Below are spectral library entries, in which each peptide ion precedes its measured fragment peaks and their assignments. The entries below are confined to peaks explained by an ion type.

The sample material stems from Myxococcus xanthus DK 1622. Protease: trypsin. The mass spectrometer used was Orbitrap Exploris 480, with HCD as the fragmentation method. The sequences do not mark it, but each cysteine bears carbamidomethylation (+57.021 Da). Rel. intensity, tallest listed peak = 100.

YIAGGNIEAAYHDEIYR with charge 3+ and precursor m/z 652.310
277.1551 (I=48) [b2]
300.1299 (I=19) [internal AGGN]
569.2690 (I=9) [y9(2+)]
569.7712 (I=11) [y9(2+) iso1]
580.3104 (I=13) [y4]
633.7897 (I=11) [y10(2+)]
690.3319 (I=11) [y11(2+)]
695.3405 (I=15) [y5]
747.3563 (I=20) [y12(2+)]
804.3770 (I=31) [y14(2+)]
831.3849 (I=16) [y15-NH3(2+)]
832.3936 (I=38) [y6]
839.8964 (I=100) [y15(2+)]
995.4589 (I=34) [y7]
1066.4990 (I=37) [y8]
1137.5344 (I=44) [y9]
1266.5762 (I=45) [y10]
Confidence: 90%

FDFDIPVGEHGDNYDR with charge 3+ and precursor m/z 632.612
254.1509 (I=3) [internal PVG]
263.1027 (I=39) [b2]
376.1864 (I=2) [internal FDI]
378.1293 (I=15) [internal DFD]
383.1925 (I=5) [internal PVGE]
410.1721 (I=2) [b3]
438.6830 (I=5) [y7(2+)]
491.2127 (I=3) [internal DFDI]
507.1860 (I=3) [b4-H2O]
520.2512 (I=3) [internal PVGEH]
525.1950 (I=11) [b4]
531.7150 (I=12) [y9(2+)]
567.2519 (I=6) [y4]
581.2488 (I=8) [y10(2+)]
620.7710 (I=4) [y11-H2O(2+)]
621.2689 (I=5) [y11-H2O(2+) iso1]
629.7759 (I=100) [y11(2+)]
682.2734 (I=2) [y5]
686.3183 (I=17) [y12(2+)]
739.3000 (I=11) [y6]
743.8314 (I=8) [y13(2+)]
808.3655 (I=1) [y14-H2O(2+)]
808.8574 (I=1) [y14-NH3(2+)]
817.3640 (I=12) [y14(2+)]
817.8671 (I=13) [y14(2+) iso1]
874.8820 (I=4) [y15(2+)]
875.3801 (I=6) [y15(2+) iso1]
1005.3942 (I=2) [y8]
1062.4235 (I=15) [y9]
1161.4897 (I=4) [y10]
1258.5464 (I=18) [y11]
Confidence: 99%

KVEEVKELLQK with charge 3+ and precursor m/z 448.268
258.1436 (I=24) [y2-NH3]
275.1723 (I=14) [y2]
358.1621 (I=15) [internal VEE]
371.2301 (I=12) [y3-NH3]
379.7437 (I=15) [y6(2+)]
388.2559 (I=19) [y3]
429.2799 (I=35) [y7(2+)]
442.5945 (I=100) [p-NH3(3+)]
469.2295 (I=28) [b4-NH3]
486.2597 (I=25) [b4]
501.3414 (I=20) [y4]
549.3138 (I=13) [y9-H2O(2+)]
558.3241 (I=26) [y9(2+)]
568.3049 (I=16) [b5-NH3]
585.3231 (I=18) [b5]
607.8528 (I=61) [y10(2+)]
630.3826 (I=44) [y5]
758.4805 (I=13) [y6]
Confidence: 99%

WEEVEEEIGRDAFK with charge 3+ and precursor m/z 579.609
259.0919 (I=16) [internal EE]
288.1339 (I=21) [a2]
294.1808 (I=11) [y2]
316.1272 (I=26) [b2]
365.2184 (I=16) [y3]
403.7281 (I=8) [y7(2+)]
445.1719 (I=8) [b3]
468.2544 (I=8) [y8(2+)]
532.7695 (I=18) [y9(2+)]
573.9343 (I=61) [p-NH3(3+)]
588.2904 (I=12) [y10-H2O(2+)]
597.2933 (I=38) [y10(2+)]
646.8296 (I=44) [y11(2+)]
693.3633 (I=25) [y6]
702.3439 (I=37) [y12-H2O(2+)]
711.3493 (I=100) [y12(2+)]
766.8640 (I=32) [y13-H2O(2+)]
775.8705 (I=82) [y13(2+)]
806.4540 (I=15) [y7]
935.5079 (I=13) [y8]
1064.5447 (I=14) [y9]
1193.5823 (I=14) [y10]
1257.5741 (I=8) [b10]
Confidence: 99%

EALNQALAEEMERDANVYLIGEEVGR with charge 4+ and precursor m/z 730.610
277.1555 (I=3) [internal YL]
331.2087 (I=7) [y3]
380.2044 (I=11) [y7(2+)]
460.2507 (I=10) [y4]
538.2633 (I=5) [b5-H2O]
556.2750 (I=3) [b5]
589.2938 (I=15) [y5]
609.3007 (I=7) [b6-H2O]
627.3102 (I=4) [b6]
646.3154 (I=100) [y6]
722.3842 (I=3) [b7-H2O]
723.3668 (I=3) [b7-NH3]
740.3952 (I=5) [b7]
759.3997 (I=47) [y7]
800.8804 (I=2) [b14(2+)]
827.3849 (I=3) [b15-H2O(2+)]
836.3907 (I=6) [b15(2+)]
872.4832 (I=20) [y8]
884.9075 (I=5) [b16-NH3(2+)]
893.4125 (I=21) [b16(2+)]
933.9421 (I=7) [b17-H2O(2+)]
934.4325 (I=13) [b17-NH3(2+)]
942.9432 (I=24) [b17(2+)]
1015.9537 (I=3) [b18-NH3(2+)]
1024.4762 (I=3) [b18(2+)]
1035.5604 (I=5) [y9]
1090.5239 (I=3) [y19(2+)]
1134.6094 (I=4) [y10]
1329.6158 (I=3) [b12]
Confidence: 99%